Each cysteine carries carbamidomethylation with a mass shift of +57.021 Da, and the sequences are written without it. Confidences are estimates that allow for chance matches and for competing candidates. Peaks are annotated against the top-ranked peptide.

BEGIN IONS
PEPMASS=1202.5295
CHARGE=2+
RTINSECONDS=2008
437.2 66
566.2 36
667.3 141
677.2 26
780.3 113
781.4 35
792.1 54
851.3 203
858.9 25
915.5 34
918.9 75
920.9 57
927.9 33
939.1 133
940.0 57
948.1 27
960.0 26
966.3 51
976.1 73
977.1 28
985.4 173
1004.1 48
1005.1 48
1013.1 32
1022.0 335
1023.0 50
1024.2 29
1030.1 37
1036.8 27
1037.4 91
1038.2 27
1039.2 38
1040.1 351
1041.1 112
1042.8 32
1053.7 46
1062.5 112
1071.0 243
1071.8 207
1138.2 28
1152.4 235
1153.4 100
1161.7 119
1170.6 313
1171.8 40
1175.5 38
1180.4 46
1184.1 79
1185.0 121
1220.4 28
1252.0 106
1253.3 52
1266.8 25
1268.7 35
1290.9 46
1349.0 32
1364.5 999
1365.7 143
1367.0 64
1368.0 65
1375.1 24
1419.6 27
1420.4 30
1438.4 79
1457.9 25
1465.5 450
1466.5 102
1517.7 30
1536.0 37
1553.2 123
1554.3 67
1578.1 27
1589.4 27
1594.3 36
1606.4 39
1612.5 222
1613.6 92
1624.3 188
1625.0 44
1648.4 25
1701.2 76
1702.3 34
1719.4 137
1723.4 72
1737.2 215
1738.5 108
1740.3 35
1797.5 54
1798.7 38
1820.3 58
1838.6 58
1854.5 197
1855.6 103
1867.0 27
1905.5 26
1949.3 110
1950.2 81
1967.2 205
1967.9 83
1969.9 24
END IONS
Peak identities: 437.2 -> y3 +YVR, 566.2 -> y4 +E, 667.3 -> y5 +T, 780.3 -> y6 +L, 851.3 -> y7 +A, 966.3 -> y8 +D, 1037.4 -> y9 +A, 1152.4 -> y10 +D, 1364.5 -> y12 +PD, 1465.5 -> y13 +T, 1612.5 -> y14 +M(ox), 1797.5 -> y16 +GQ, 1854.5 -> y17 +G, 985.4 -> y18^2+ +D, 1042.8 -> y19^2+ +D, 1071.8 -> y20^2+ +G, 792.1 -> b8, 939.1 -> b9 +M(ox), 1040.1 -> b10 +T, 1252.0 -> b12 +PD, 1438.4 -> b14 +DA, 1553.2 -> b15 +D, 1624.3 -> b16 +A, 1838.6 -> b18 +LT, 1062.5 -> y20-H2O^2+, 1022.0 -> b10-H2O, 1420.4 -> b14-H2O, 1606.4 -> b16-H2O, 1719.4 -> b17-H2O, 781.4 -> y6 isotope, 940.0 -> b9 isotope, 1023.0 -> b10-H2O isotope, 1041.1 -> b10 isotope, 1153.4 -> y10 isotope, 1365.7 -> y12 isotope, 1466.5 -> y13 isotope, 1554.3 -> b15 isotope, 1613.6 -> y14 isotope, 1798.7 -> y16 isotope, 1855.6 -> y17 isotope
ID: VYGDDGGQM(ox)TPDDADALTEYVR (confident)
Modified residues: oxidation on M9; Backbone bonds with an ion: 16 of 21; Species: Trichococcus patagoniensis; Neutral mass: 2403.044 Da

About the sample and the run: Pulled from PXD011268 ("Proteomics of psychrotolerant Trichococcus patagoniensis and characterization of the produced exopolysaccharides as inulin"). The sample was obtained from Trichococcus patagoniensis. Conditions of this sample: strain: DSM 18806T; material: cells; treatment: growth at 0 °C; extract: French press lysate, in-gel tryptic digest; fraction: gel slice b. The digest was prepared with trypsin. Spectra were acquired by CID fragmentation; the instrument was LTQ Orbitrap. Low-resolution MS/MS; allow 0.5 m/z on fragment masses.